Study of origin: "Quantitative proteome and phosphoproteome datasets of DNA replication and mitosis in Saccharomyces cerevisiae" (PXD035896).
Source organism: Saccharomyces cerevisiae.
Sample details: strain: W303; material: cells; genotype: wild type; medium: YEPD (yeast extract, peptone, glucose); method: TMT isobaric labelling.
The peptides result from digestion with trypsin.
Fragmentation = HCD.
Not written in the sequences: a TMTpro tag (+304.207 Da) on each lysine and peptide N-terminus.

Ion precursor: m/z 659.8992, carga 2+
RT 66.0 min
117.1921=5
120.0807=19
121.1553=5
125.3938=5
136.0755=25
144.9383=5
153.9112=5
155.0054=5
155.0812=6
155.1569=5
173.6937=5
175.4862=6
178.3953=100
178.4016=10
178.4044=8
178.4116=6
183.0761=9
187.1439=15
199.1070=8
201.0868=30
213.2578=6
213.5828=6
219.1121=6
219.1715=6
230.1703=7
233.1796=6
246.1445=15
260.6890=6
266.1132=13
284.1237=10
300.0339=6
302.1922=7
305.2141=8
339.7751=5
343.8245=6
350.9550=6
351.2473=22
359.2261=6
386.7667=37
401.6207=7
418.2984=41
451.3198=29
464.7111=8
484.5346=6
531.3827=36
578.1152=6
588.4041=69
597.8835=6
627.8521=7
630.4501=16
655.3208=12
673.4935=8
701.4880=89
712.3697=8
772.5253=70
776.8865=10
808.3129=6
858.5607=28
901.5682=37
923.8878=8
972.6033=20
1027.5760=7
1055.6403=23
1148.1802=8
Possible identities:
#1 LIGIAEATLN, probability 0.99
PTMs: only the fixed ones; Calculated monoisotopic mass: 1317.7829 Da; Mass error: +0.8 ppm; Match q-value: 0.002; Residues whose order the peaks leave open: L9-N10
Marked peaks:
117.1921=5 = unassigned
120.0807=19 = unassigned
121.1553=5 = unassigned
125.3938=5 = unassigned
136.0755=25 = unassigned
144.9383=5 = unassigned
153.9112=5 = unassigned
155.0054=5 = unassigned
155.0812=6 = unassigned
155.1569=5 = unassigned
173.6937=5 = unassigned
175.4862=6 = unassigned
178.3953=100 = unassigned
178.4016=10 = unassigned
178.4044=8 = unassigned
178.4116=6 = unassigned
183.0761=9 = unassigned
187.1439=15 = unassigned
199.1070=8 = unassigned
201.0868=30 = unassigned
213.2578=6 = unassigned
213.5828=6 = unassigned
219.1121=6 = unassigned
219.1715=6 = unassigned
230.1703=7 = unassigned
233.1796=6 = unassigned
246.1445=15 = y2
260.6890=6 = unassigned
266.1132=13 = unassigned
284.1237=10 = unassigned
300.0339=6 = unassigned
302.1922=7 = unassigned
305.2141=8 = tag ion
339.7751=5 = unassigned
343.8245=6 = unassigned
350.9550=6 = unassigned
351.2473=22 = unassigned
359.2261=6 = unassigned
386.7667=37 = unassigned
401.6207=7 = unassigned
418.2984=41 = b1
451.3198=29 = unassigned
464.7111=8 = unassigned
484.5346=6 = unassigned
531.3827=36 = b2
578.1152=6 = unassigned
588.4041=69 = b3
597.8835=6 = unassigned
627.8521=7 = unassigned
630.4501=16 = unassigned
655.3208=12 = unassigned
673.4935=8 = a4
701.4880=89 = b4
712.3697=8 = unassigned
772.5253=70 = b5
776.8865=10 = unassigned
808.3129=6 = unassigned
858.5607=28 = unassigned
901.5682=37 = b6
923.8878=8 = unassigned
972.6033=20 = b7
1027.5760=7 = unassigned
1055.6403=23 = b8-H2O
1148.1802=8 = unassigned